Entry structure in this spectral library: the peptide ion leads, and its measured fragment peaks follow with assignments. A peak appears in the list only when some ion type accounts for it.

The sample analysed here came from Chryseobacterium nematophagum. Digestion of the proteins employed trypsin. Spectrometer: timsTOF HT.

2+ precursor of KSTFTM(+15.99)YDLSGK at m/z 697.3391
	(291.166 : 2) y3
	(404.251 : 4) y4
	(519.277 : 2) y5
	(682.341 : 3) y6
	(688.329 : 8) parent-H2O 2+
	(765.380 : 3) y7-CH4SO
	(829.385 : 2) y7
	(866.427 : 4) y8-CH4SO
	(875.407 : 1) b7
	(926.428 : 1) b8-CH4SO
	(930.418 : 4) y8
	(990.422 : 2) b8
	(1077.499 : 6) y9
	(1103.507 : 2) b9
	(1114.537 : 3) y10-CH4SO
	(1160.532 : 2) y10-H2O
	(1178.537 : 4) y10
	(1201.568 : 1) y11-CH4SO
	(1265.568 : 2) y11
	(1393.669 : 100) parent
Probability: 0.99

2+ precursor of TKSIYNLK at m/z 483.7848
	(260.196 : 1) y2
	(278.111 : 3) YN internal
	(299.174 : 2) b3-H2O
	(357.210 : 4) y3-NH3
	(374.242 : 6) y3
	(391.199 : 3) IYN internal
	(424.751 : 3) y7-NH3 2+
	(433.258 : 3) y7 2+
	(478.228 : 12) SIYN internal
	(520.273 : 2) y4-NH3
	(537.299 : 9) y4
	(650.384 : 10) y5
	(689.364 : 3) b6-H2O
	(690.344 : 1) b6-NH3
	(707.376 : 5) b6
	(719.410 : 6) y6-H2O
	(720.392 : 2) y6-NH3
	(737.419 : 100) y6
	(802.454 : 2) b7-H2O
	(820.451 : 2) b7
	(847.504 : 2) y7-H2O
	(865.515 : 5) y7
	(966.557 : 16) parent
Probability: 0.99

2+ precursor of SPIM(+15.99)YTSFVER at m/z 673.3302
	(280.165 : 3) b3-H2O
	(298.179 : 3) b3
	(358.179 : 7) PIM(+15.99) internal
	(381.212 : 3) b4-CH4SO
	(403.233 : 3) y3
	(445.213 : 9) b4
	(521.244 : 2) PIM(+15.99)Y internal
	(524.737 : 2) y8 2+
	(544.273 : 2) b5-CH4SO
	(580.282 : 3) a5
	(608.274 : 4) b5
	(629.812 : 18) y10 2+
	(637.333 : 15) y5
	(664.324 : 7) parent-H2O 2+
	(709.318 : 2) b6
	(738.379 : 32) y6
	(778.345 : 2) b7-H2O
	(796.359 : 2) b7
	(901.440 : 35) y7
	(984.480 : 14) y8-CH4SO
	(1030.466 : 3) y8-H2O
	(1048.478 : 24) y8
	(1097.565 : 12) y9-CH4SO
	(1107.545 : 2) b10-CH4SO
	(1161.561 : 10) y9
	(1194.621 : 6) y10-CH4SO
	(1345.651 : 100) parent
Probability: 0.99

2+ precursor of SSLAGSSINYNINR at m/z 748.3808
	(270.147 : 16) b3-H2O
	(398.204 : 14) b5-H2O
	(402.246 : 10) y3
	(485.238 : 13) b6-H2O
	(516.292 : 15) y4
	(595.802 : 15) y11-H2O 2+
	(604.803 : 11) y11 2+
	(605.309 : 15) y11 2+ isotope
	(661.352 : 12) y12 2+
	(679.351 : 22) y5
	(685.346 : 18) b8-H2O
	(793.389 : 33) y6
	(906.472 : 35) y7
	(993.514 : 44) y8
	(1080.547 : 32) y9
	(1137.565 : 100) y10
	(1208.609 : 33) y11
	(1304.672 : 16) y12-NH3
	(1321.652 : 15) b13
Probability: 0.99

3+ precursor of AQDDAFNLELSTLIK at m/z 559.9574
	(260.198 : 7) y2
	(330.164 : 6) ELS internal
	(430.160 : 13) b4
	(458.793 : 7) y8 2+
	(474.329 : 20) y4
	(483.185 : 12) b5-H2O
	(501.188 : 20) b5
	(630.252 : 11) b6-H2O
	(631.232 : 7) b6-NH3
	(648.261 : 7) b6
	(674.445 : 100) y6
	(762.304 : 26) b7
	(785.475 : 29) y7-H2O
	(803.489 : 82) y7
	(875.389 : 19) b8
	(898.562 : 20) y8-H2O
	(916.577 : 31) y8
Probability: 0.99